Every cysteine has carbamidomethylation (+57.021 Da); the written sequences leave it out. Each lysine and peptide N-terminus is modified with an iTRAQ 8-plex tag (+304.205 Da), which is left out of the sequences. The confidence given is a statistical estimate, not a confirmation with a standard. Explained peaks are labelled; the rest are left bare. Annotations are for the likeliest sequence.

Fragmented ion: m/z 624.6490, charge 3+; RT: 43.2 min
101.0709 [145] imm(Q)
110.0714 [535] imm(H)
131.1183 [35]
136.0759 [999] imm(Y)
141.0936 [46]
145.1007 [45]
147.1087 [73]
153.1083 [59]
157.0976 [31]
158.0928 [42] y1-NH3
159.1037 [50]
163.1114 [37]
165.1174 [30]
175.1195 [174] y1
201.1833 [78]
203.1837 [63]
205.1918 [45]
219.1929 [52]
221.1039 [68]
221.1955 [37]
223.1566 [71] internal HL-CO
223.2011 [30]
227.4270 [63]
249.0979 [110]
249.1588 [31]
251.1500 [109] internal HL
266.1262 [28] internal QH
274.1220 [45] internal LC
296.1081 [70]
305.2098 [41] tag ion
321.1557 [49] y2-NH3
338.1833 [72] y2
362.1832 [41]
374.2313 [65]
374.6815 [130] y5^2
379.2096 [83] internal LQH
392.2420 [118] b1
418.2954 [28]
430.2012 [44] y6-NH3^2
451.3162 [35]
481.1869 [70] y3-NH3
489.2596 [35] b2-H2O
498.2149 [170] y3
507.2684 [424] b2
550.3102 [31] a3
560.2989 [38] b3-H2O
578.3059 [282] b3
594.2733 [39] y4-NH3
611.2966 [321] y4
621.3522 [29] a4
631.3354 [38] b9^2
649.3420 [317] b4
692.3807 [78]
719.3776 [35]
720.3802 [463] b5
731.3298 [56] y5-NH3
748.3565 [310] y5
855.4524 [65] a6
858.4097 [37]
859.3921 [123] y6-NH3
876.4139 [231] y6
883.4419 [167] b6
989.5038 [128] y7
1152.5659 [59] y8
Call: SN[+0.9840]AAAYLQHLCYR - confident
PTMs: deamidation on N2; Chemical formula: C75[13C]7H126N23[15N]O24S; Observed mass: 1870.925 Da; Order not fixed by the main ion series: none

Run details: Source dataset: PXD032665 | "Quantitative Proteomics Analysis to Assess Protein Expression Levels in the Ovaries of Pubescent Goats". organism=Capra hircus. Experimental condition: strain: Anhui white goat; material: ovary; itraq mix: prepubertal and pubertal ovaries. Enzyme: trypsin. The mass spectrometer was Q Exactive HF.